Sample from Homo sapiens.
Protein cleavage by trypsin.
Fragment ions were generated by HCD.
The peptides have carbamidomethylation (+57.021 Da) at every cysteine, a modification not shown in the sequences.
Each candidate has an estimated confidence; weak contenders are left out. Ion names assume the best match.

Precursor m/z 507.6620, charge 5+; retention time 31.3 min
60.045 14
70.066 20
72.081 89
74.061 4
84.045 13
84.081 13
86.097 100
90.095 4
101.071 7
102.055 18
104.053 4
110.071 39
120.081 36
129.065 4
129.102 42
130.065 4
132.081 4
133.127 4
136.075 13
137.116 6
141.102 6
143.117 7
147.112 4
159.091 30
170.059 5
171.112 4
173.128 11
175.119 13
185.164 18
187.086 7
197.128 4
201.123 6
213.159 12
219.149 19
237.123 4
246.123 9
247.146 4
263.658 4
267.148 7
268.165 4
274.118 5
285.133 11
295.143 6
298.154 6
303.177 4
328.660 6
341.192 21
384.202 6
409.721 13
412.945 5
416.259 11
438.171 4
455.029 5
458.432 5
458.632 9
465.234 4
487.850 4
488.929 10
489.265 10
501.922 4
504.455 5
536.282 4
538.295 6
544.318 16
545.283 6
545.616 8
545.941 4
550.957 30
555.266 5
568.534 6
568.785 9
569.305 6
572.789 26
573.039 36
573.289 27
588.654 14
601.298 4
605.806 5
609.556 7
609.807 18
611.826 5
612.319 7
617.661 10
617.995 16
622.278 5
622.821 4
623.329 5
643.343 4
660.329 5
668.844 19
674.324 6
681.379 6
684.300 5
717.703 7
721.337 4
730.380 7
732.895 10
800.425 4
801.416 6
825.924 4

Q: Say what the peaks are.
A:
175.119: y1 +R
303.177: y2 +Q
416.259: y3 +L
544.318: y4 +Q
681.379: y5 +H
341.192: y5^2
409.721: y6^2 +H
538.295: y8^2 +KE
611.826: y9^2 +F
668.844: y10^2 +N
732.895: y11^2 +K
488.929: y11^3
825.924: y12^2 +W
550.957: y12^3
588.654: y13^3 +L
617.661: y14^3 +S
717.703: y17^3 +GNE
458.432: y18^5 +H
487.850: y19^5 +F
247.146: b2 +VF
384.202: b3 +H
555.266: b5 +GN
684.300: b6 +E
801.416: y6-17
465.234: y7-18^2
660.329: y10-17^2
219.149: a2
173.128: int(SL-28)
201.123: int(SL)
285.133: int(FH)
438.171: int(HGNE)
60.045: immonium S
72.081: immonium V
84.045: immonium E-18
84.081: immonium K-17
86.097: immonium L/I
101.071: immonium Q
102.055: immonium E
110.071: immonium H
120.081: immonium F
159.091: immonium W
458.632: y18^5 M+1
489.265: y11^3 M+1
617.995: y14^3 M+1

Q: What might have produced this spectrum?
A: VFHGNESLWKNFKEHHQLQR
How sure: 99%
Runners-up: none close